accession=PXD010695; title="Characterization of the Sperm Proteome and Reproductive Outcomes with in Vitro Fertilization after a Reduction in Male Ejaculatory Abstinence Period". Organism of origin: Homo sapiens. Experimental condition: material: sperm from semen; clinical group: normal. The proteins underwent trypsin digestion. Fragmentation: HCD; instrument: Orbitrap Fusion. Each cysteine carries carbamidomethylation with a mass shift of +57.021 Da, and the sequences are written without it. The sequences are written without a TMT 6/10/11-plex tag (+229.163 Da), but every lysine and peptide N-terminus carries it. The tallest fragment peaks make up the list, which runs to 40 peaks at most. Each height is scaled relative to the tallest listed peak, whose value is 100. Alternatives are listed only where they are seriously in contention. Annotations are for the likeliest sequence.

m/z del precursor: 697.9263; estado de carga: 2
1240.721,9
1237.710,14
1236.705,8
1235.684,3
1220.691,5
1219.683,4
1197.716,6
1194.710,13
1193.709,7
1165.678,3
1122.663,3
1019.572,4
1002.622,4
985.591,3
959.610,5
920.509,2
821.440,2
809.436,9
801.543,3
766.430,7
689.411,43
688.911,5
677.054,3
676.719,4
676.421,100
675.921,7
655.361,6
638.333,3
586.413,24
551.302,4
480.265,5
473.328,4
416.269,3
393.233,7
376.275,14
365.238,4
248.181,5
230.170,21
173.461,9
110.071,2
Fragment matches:
| m/z | ion |
|---|---|
| 376.275 | y1 +K |
| 1002.622 | y7 |
| 393.233 | b1 +Y |
| 821.440 | b5 |
| 920.509 | b6 +V |
| 1019.572 | b7 +V |
| 985.591 | y7-NH3 |
| 365.238 | a1 |
| 688.911 | p-H2O(2+) |
| 689.411 | p-NH3(2+) |
| 230.170 | cleaved tag |
Ranked matches:
#1 YQSNVVVK [fair]
#2 YLREEVK [speculative]
The fragments do not clearly separate these candidates.
Observed mass: 1393.838 Da